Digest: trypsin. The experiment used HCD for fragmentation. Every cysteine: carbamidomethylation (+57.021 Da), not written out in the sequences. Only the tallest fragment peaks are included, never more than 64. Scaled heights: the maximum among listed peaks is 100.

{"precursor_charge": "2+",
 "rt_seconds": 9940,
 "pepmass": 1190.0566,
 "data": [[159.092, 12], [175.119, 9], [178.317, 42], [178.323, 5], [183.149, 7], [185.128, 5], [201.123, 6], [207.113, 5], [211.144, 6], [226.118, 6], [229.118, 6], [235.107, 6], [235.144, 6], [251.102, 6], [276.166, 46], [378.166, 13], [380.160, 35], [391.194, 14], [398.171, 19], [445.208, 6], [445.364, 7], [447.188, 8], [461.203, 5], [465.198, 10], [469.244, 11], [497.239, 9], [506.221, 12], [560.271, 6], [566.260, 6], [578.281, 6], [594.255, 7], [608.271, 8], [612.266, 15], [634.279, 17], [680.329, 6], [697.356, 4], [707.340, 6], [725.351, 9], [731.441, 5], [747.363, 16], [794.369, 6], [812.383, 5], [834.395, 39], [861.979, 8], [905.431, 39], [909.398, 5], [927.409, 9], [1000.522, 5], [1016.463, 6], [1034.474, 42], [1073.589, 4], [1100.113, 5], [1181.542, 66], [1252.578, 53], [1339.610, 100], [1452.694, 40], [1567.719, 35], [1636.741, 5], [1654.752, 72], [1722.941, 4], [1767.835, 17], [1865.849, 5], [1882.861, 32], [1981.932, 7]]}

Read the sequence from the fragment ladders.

The precursor ion at m/z 1190.0566 carries charge 2+, so its neutral mass is 2378.099 Da.

Start at 19.018 (water plus a proton) and follow the y series from the C-terminus:
y1 175.119: +156.101 = R
y2 276.166: +101.047 = T
y3 391.194: +115.028 = D
y4 506.221: +115.027 = D
y5 634.279: +128.058 = Q
y6 747.363: +113.084 = L/I
y7 834.395: +87.032 = S
y8 905.431: +71.036 = A
y9 1034.474: +129.043 = E
y10 1181.542: +147.068 = F
y11 1252.578: +71.036 = A
y12 1339.610: +87.032 = S
y13 1452.694: +113.084 = L/I
y14 1567.719: +115.025 = D
y15 1654.752: +87.033 = S
y16 1767.835: +113.083 = L/I
y17 1882.861: +115.026 = D
y18 1981.932: +99.071 = V
Taking the last y ion from MH+ leaves 397.17 = an unresolved gap

b ladder, read from the N-terminal end, beginning with a proton (1.007):
b2 235.107: +234.100 = a gap, perhaps A + Y, or F + S, or H + P
b3 398.171: +163.064 = Y
b4 497.239: +99.068 = V
b5 612.266: +115.027 = D
b6 725.351: +113.085 = L/I
b7 812.383: +87.032 = S
b8 927.409: +115.026 = D

These singly charged ions give only part of the sequence: (234.100 Da)YVDLSDLSAFEASLQDDTR. Each L may be isoleucine.

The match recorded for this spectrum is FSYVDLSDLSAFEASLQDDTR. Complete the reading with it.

FS accounts for the 234.100 gap (calc. 234.100).
Its calculated mass is 2378.091 Da, and the precursor gives 2378.099.

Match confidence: 99%
Assignments: y1 (175.119); int. LS (201.123); a2 (207.113); int. DL (229.118); b2 (235.107); int. SY (251.102); y2 (276.166); int. YVD (378.166); b3-H2O (380.160); y3 (391.194); b3 (398.171); int. SYVD (465.198); a4 (469.244); b4 (497.239); y4 (506.221); b5-H2O (594.255); b5 (612.266); y5 (634.279); a6 (697.356); b6-H2O (707.340); b6 (725.351); y6 (747.363); b7-H2O (794.369); b7 (812.383); y7 (834.395); y8 (905.431); b8-H2O (909.398); b8 (927.409); y9-H2O (1016.463); y9 (1034.474); y10 (1181.542); y11 (1252.578); y12 (1339.610); y13 (1452.694); y14 (1567.719); y15-H2O (1636.741); y15 (1654.752); y16 (1767.835); y17-NH3 (1865.849); y17 (1882.861); y18 (1981.932)